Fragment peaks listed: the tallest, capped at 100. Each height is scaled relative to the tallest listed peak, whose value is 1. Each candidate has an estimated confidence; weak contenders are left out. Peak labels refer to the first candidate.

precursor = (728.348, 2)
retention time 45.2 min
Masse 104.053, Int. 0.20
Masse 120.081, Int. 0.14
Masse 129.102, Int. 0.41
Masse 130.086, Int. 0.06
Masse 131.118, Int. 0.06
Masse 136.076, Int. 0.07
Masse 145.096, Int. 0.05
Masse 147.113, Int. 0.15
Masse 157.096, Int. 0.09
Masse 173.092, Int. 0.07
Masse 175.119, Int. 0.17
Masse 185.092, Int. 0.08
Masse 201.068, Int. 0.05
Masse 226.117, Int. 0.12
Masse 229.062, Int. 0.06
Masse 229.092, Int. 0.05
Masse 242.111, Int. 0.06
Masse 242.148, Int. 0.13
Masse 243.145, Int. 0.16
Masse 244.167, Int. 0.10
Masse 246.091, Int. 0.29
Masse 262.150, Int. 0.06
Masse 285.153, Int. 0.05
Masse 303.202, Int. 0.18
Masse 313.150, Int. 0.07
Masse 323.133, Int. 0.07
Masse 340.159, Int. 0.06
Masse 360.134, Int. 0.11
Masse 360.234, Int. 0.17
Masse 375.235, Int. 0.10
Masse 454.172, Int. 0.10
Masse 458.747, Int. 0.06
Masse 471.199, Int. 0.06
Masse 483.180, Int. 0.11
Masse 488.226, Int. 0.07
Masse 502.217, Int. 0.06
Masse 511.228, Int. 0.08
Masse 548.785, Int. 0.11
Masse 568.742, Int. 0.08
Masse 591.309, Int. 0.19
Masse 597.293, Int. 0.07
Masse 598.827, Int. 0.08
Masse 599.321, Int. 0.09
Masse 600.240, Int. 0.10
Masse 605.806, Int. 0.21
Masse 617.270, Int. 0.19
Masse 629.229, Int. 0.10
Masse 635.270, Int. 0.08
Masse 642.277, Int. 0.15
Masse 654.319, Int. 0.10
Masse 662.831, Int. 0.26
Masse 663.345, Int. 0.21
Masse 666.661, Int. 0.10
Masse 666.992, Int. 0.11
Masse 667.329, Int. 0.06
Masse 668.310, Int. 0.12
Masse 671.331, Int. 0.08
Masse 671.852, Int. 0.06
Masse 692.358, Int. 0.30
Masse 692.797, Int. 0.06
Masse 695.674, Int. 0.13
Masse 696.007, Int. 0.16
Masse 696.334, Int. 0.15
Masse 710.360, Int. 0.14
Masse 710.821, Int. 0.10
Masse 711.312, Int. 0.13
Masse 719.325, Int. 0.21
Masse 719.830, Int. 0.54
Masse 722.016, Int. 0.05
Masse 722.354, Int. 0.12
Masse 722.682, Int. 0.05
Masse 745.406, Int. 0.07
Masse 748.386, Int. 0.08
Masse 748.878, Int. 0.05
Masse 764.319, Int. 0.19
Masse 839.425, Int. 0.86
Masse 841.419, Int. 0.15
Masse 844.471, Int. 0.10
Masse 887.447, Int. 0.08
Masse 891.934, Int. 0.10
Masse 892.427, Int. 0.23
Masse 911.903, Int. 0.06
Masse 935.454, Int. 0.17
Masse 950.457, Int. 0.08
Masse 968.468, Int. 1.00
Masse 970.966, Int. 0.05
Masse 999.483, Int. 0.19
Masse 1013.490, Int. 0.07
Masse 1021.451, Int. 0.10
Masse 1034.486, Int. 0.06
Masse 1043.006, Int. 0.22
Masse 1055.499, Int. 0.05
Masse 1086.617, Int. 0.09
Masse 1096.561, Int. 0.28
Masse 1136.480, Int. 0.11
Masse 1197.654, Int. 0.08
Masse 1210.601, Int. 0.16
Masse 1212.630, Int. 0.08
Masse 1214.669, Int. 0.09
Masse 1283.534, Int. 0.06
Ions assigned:
104.053  immonium M
120.081  immonium F
175.119  y1
229.062  b2-NH3
229.092  internal-NN
243.145  internal-NK
246.091  b2
262.150  y2
360.134  b3
375.235  y3
471.199  b4-NH3
488.226  b4
548.785  y9^2+
591.309  y5
597.293  y10-NH3^2+
600.240  b5-NH3
605.806  y10^2+
617.270  b5
654.319  y11-NH3^2+
662.831  y11^2+
692.358  y6
719.830  parent-NH3^2+
839.425  y7
950.457  y8-H2O
968.468  y8
1096.561  y9
1210.601  y10
Best candidate: MNNKEFTSELSR
Assignment confidence: confident
Modified residues: none; Elemental formula: C60H98N18O22S; Matched intensity: 43%; Neutral mass: 1454.681 Da; Residues the ladder does not order: S8-E9
Further peaks fit a co-eluting peptide: IQQNKVEIENLK (2+), giving y1 147.113, b2 242.148, y6 745.406, y7 844.471, y9 1086.617, y10 1214.669

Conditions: The digesting enzyme was trypsin. Data were collected with HCD fragmentation on Orbitrap Exploris 480.